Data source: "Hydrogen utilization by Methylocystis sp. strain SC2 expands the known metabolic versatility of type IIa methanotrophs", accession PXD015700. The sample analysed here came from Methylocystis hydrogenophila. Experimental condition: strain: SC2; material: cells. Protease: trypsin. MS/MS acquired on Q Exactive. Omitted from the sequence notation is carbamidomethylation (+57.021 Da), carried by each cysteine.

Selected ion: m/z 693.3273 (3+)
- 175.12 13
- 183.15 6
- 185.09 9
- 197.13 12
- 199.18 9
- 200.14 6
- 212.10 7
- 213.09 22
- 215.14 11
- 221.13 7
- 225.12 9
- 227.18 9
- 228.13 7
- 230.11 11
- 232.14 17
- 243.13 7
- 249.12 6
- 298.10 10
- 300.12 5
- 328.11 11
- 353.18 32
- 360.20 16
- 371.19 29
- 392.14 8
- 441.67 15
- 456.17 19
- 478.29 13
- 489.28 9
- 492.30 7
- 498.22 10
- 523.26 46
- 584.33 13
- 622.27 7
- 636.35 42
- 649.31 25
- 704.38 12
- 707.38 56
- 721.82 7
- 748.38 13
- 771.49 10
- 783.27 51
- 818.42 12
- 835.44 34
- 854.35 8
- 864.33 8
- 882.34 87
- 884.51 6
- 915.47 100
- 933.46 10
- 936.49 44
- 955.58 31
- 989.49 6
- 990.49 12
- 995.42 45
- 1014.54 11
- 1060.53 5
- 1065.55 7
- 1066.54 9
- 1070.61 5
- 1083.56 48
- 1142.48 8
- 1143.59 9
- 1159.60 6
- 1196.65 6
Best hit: HCSAPDDVIFTQALYQGR
Confidence in the match: 99%
Formula: C90H136N26O29S
Bonds covered: 13 of 17
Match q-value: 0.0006
Peaks accounted for: {"b8+": 882.34, "y6+": 707.38, "b7+": 783.27, "y9+": 1083.56, "y4+": 523.26, "b9+": 995.42, "y8+": 936.49, "y5+": 636.35, "y7+": 835.44, "internal PD": 213.09, "b4+": 456.17, "y2+": 232.14, "y3+": 360.20, "b8++": 441.67, "y1+": 175.12, "y7-NH3+": 818.42, "internal PDD": 328.11, "internal TQ": 230.11, "b2+": 298.10, "b9++": 498.22, "internal PD-CO": 185.09, "y9-NH3+": 1066.54, "b8-H2O+": 864.33, "b7++": 392.14, "a8+": 854.35, "b13++": 721.82, "y9-H2O+": 1065.55, "internal FT-CO": 221.13, "internal TQ-H2O": 212.10, "b11++": 622.27, "y10+": 1196.65, "internal FT": 249.12}